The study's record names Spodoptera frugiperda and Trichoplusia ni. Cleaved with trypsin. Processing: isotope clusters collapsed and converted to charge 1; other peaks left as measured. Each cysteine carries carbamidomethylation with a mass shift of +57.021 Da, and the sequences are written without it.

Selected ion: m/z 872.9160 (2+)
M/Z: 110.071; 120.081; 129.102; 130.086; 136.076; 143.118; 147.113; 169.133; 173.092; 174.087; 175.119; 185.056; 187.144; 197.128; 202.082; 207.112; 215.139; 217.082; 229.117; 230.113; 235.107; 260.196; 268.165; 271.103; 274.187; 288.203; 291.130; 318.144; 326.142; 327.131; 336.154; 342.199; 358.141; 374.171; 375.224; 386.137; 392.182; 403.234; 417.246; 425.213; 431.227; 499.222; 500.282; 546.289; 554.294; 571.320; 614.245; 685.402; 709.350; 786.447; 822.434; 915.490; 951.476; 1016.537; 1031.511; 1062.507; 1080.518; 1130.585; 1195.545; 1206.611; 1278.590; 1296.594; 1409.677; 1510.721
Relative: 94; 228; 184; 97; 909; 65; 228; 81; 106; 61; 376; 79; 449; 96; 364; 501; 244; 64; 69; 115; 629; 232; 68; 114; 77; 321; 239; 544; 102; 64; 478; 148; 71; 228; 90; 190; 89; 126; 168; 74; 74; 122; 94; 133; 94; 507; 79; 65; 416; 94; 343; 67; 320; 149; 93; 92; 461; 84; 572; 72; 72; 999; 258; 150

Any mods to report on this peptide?
Modifications to report: none.

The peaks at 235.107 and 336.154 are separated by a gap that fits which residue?
Subtraction gives 101.047, which matches the residue mass of threonine (T) (101.048).

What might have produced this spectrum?
YATLTDEEIYEELR (very high, 99%)

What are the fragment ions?
175.119 -> y1, 288.203 -> y2, 417.246 -> y3, 546.289 -> y4, 709.350 -> y5, 822.434 -> y6, 951.476 -> y7, 1080.518 -> y8, 1195.545 -> y9, 1296.594 -> y10, 1409.677 -> y11, 1510.721 -> y12, 235.107 -> b2, 336.154 -> b3, 1062.507 -> y8-H2O, 1278.590 -> y10-H2O, 318.144 -> b3-H2O, 431.227 -> b4-H2O, 207.112 -> a2, 173.092 -> AT internal, 187.144 -> TL-CO internal, 197.128 -> TL-H2O internal, 215.139 -> TL internal, 217.082 -> TD internal, 136.076 -> immonium Y

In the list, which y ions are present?
y1, y2, y3, y4, y5, y6, y7, y8, y9, y10, y11 and y12.

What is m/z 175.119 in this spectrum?
m/z 175.119 is labelled y1, which refers to the last residue (R), charge 1+.

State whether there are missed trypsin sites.
None present.